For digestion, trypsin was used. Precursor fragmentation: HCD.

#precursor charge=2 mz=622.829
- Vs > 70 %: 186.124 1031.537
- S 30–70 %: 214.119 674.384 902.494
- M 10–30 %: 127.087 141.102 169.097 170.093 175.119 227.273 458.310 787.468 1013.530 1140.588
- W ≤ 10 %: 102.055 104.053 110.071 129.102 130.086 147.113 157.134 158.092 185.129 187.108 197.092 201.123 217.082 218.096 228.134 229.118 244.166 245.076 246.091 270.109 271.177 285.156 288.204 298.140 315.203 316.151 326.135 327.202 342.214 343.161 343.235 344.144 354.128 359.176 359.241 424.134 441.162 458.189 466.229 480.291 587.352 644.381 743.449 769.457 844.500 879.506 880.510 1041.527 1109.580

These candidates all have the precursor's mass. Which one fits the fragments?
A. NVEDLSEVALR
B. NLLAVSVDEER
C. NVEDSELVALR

Which one? A, NVEDLSEVALR. Ion types: b and y; matched: 12 for A, 2 for B and 10 for C.

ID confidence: 0.99
Ions assigned: 186.12 -> a2+; 1031.54 -> y9+; 902.49 -> y8+; 674.38 -> y6+; 214.12 -> b2+; 787.47 -> y7+; 175.12 -> y1+; 1013.53 -> y9-H2O+; 458.31 -> y4+; 587.35 -> y5+; 359.24 -> y3+; 343.16 -> b3+; 458.19 -> b4+; 201.12 -> internal-LS; 102.06 -> E immonium; 197.09 -> b2-NH3+; 245.08 -> internal-ED; 326.14 -> b3-NH3+; 441.16 -> b4-NH3+; 342.21 -> y3-NH3+; 157.13 -> internal-AL-CO; 288.20 -> y2+; 344.14 -> internal-VED; 229.12 -> internal-VE; 158.09 -> y1-NH3+; 185.13 -> internal-AL; 217.08 -> internal-SE; 271.18 -> y2-NH3+; 316.15 -> internal-DLS; 769.46 -> y7-H2O+; 298.14 -> internal-DLS-H2O